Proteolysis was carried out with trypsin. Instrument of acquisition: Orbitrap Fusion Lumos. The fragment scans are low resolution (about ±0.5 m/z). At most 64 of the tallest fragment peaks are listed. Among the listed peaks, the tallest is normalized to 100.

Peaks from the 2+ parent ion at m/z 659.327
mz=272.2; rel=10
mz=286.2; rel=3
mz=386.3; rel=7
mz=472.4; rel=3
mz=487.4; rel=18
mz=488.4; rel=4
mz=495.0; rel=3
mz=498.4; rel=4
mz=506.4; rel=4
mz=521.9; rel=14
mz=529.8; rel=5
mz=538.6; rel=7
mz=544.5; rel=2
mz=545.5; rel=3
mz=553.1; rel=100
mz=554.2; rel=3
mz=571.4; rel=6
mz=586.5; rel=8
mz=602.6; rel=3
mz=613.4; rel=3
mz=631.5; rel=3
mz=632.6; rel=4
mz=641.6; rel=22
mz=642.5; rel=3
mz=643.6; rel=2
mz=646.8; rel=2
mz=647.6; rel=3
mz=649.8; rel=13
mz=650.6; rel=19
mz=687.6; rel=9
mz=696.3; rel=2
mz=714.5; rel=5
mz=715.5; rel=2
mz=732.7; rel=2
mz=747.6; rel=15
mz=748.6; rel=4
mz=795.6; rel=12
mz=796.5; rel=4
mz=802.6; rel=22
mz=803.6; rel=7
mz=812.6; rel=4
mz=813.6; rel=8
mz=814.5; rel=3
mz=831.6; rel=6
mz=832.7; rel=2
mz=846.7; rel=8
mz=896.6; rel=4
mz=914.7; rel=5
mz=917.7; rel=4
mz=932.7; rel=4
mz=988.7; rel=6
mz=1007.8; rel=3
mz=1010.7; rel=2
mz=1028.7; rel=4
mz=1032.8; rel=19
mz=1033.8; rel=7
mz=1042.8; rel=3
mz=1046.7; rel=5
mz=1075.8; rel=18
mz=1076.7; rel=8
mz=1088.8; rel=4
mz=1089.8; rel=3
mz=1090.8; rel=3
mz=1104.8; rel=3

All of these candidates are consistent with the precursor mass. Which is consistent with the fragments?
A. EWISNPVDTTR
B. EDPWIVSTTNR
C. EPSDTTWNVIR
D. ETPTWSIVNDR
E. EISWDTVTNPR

Pick E, EISWDTVTNPR. Compare the matched b and y ions: 2 for A, 2 for B, 3 for C, 3 for D and 15 for E.

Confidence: 99%
Annotated peaks: y2 (272.2) | y3 (386.3) | y4 (487.4) | y8(2+) (495.0) | b4-H2O (498.4) | y5 (586.5) | b5-H2O (613.4) | b5 (631.5) | precursor-H2O(2+) (650.6) | y6 (687.6) | b6-H2O (714.5) | b6-H2O isotope (715.5) | y7 (802.6) | b7-H2O (813.6) | b7-H2O isotope (814.5) | b7 (831.6) | b7 isotope (832.7) | b8-H2O (914.7) | b8 (932.7) | y8 (988.7) | b9-H2O (1028.7) | b9 (1046.7) | y9 (1075.8) | y9 isotope (1076.7)